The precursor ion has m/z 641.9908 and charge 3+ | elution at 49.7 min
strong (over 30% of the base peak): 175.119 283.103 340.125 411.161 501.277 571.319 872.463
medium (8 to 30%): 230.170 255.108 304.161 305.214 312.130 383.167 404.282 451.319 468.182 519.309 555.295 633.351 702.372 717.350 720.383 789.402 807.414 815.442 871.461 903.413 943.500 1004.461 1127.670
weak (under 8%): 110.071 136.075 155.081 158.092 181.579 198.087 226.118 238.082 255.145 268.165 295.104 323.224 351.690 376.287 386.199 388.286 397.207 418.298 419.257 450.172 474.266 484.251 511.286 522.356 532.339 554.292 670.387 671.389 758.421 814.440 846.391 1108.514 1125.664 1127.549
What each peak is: y1 = 175.119; y4 = 501.277; y6 = 717.350; y7 = 846.391; y8 = 903.413; y9 = 1004.461; b1 = 404.282; b2 = 519.309; b3 = 633.351; b4 = 720.383; b5 = 807.414; y1-17 = 158.092; y4-17 = 484.251; b4-18 = 702.372; b5-18 = 789.402; a1 = 376.287; cleaved tag = 305.214
Best candidate: (+304.21)-VDNSSLTGESEPQTR
Estimated probability: 0.99
Competing matches: nothing close
Modifications: a TMTpro tag on the N-terminus; Calculated mass: 1922.9506 Da; Matched intensity: 28%; Bonds covered: 11 of 14; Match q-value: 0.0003

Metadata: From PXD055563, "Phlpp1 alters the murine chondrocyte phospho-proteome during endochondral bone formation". The sample comes from Mus musculus. Conditions of this sample: material: chondrocytes; extract: total protein (unenriched); fraction: 02. The peptides result from digestion with trypsin. MS instrument: Orbitrap Fusion Lumos.